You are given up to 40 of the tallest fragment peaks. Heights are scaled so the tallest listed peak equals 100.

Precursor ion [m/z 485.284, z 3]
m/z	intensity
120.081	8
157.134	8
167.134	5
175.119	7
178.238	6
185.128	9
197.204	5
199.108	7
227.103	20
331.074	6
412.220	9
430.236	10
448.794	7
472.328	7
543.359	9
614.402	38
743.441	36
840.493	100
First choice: LASSALAPEAAALLR
Posterior probability: 0.99
Mods: none
Monoisotopic mass: 1452.8300 Da
Backbone bonds with an ion: 8 of 14
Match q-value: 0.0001
Protein match: Lysosomal-trafficking regulator (LOC113497450, A0A7E5VWT8)
Organism: Trichoplusia ni
Stretches of unproven order: L1-A2, S3-A5, L6-A7, A12-L14
Matched peaks:
  157.134 a2
  175.119 y1
  185.128 b2
  199.108 int. PE-CO
  227.103 int. PE
  412.220 b5-H2O
  430.236 b5
  472.328 y4
  543.359 y5
  614.402 y6
  743.441 y7
  840.493 y8

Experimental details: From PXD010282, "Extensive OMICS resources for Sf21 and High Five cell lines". The study's record names Spodoptera frugiperda and Trichoplusia ni. Sample conditions: strain: High Five; material: cells; extract: tryptic peptides, high pH reversed-phase prefractionated; method: MaxQuant Andromeda peak list, HCD FTMS. For digestion, trypsin was used. The software merged each recognised isotope cluster into one peak at charge 1.